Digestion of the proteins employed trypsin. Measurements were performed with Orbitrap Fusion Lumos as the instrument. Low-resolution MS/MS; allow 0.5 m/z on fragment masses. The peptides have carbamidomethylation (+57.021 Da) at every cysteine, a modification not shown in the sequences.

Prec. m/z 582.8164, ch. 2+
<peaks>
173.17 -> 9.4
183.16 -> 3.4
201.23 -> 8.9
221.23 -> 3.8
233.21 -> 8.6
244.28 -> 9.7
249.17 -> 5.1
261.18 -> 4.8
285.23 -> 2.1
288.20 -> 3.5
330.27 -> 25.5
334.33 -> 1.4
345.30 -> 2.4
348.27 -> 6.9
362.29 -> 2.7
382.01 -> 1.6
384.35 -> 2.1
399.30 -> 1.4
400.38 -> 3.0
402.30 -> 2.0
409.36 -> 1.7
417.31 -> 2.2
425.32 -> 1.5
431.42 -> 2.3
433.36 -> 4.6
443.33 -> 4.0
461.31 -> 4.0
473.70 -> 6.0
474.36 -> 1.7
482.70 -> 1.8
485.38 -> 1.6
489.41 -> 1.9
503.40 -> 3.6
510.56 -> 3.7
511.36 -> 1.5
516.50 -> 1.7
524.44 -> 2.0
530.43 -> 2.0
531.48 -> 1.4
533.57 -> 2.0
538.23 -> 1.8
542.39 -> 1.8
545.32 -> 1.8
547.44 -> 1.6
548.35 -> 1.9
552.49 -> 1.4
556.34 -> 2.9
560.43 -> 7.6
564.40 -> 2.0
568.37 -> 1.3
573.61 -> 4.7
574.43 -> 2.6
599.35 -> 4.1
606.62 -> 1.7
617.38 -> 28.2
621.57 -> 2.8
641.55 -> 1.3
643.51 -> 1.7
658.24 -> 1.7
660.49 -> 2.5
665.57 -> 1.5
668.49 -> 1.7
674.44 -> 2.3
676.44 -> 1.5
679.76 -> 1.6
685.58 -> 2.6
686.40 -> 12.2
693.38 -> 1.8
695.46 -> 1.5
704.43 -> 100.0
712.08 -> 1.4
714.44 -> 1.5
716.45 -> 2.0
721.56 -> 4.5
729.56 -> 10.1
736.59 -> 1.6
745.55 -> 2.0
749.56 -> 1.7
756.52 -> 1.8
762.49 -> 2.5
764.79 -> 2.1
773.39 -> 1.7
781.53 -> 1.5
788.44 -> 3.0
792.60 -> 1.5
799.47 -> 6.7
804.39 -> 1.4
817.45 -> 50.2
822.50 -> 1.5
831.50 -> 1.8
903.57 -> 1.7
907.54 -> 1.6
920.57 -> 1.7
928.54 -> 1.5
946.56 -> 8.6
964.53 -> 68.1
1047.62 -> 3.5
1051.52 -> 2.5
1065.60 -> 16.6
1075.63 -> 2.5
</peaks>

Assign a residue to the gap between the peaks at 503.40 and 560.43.
Gap 57.03: glycine (G), residue mass 57.02.

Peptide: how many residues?
Number of residues: 12.

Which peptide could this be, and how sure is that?
- VTFLSGGTGTPK, secure

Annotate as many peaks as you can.
173.17 a(2), 183.16 b(2)-H2O, 201.23 b(2), 244.28 y(2), 330.27 b(3)-H2O, 345.30 y(3), 348.27 b(3), 384.35 y(4)-H2O, 433.36 a(4), 443.33 b(4)-H2O, 461.31 b(4), 503.40 y(5), 530.43 b(5)-H2O, 560.43 y(6), 599.35 y(7)-H2O, 617.38 y(7), 686.40 y(8)-H2O, 704.43 y(8), 745.55 b(8)-H2O, 799.47 y(9)-H2O, 817.45 y(9), 946.56 y(10)-H2O, 964.53 y(10), 1047.62 y(11)-H2O, 1065.60 y(11)

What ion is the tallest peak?
Peak at m/z 704.43, assigned y(8): the last 8 residues (SGGTGTPK), charge 1+.

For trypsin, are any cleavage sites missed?
There are none.